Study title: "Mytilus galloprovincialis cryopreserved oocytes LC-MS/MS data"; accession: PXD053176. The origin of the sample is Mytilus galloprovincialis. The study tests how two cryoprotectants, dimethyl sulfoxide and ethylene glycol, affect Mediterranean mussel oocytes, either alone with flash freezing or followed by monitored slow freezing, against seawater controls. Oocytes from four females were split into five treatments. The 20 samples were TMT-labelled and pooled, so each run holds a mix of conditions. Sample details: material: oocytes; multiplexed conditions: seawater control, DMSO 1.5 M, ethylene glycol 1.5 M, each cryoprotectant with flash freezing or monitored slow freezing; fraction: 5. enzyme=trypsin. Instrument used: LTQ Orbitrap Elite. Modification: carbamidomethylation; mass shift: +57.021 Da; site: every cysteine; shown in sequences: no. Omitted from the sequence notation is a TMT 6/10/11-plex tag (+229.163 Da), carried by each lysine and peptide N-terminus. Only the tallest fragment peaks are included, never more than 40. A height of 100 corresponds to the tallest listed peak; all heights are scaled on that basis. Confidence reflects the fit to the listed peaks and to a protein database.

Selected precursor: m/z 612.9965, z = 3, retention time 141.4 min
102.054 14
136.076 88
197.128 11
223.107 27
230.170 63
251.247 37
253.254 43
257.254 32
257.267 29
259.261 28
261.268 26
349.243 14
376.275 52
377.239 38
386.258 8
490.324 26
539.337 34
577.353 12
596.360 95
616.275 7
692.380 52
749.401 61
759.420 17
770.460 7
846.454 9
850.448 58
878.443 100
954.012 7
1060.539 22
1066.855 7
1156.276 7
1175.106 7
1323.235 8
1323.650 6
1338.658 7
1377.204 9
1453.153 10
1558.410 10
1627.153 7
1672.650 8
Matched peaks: 376.275 [y_1 +K], 539.337 [y_2 +Y], 596.360 [y_3 +G], 759.420 [y_4 +Y], 846.454 [y_5 +S], 377.239 [b_1 +F], 490.324 [b_2 +L], 577.353 [b_3 +S], 692.380 [b_4 +N(+0.98)], 749.401 [b_5 +G], 878.443 [b_6 +E], 349.243 [a_1], 850.448 [a_6], 102.054 [E immonium], 136.076 [Y immonium], 230.170 [tag ion]
Ranked matches:
- FLSN(+0.98)GELSYGYK - 99%
Modified residues: deamidation on N4
Calculated mass: 1835.9711 Da
Error: -1.9 ppm
Intensity explained: 66%
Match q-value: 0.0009
Measured neutral mass: 1835.968 Da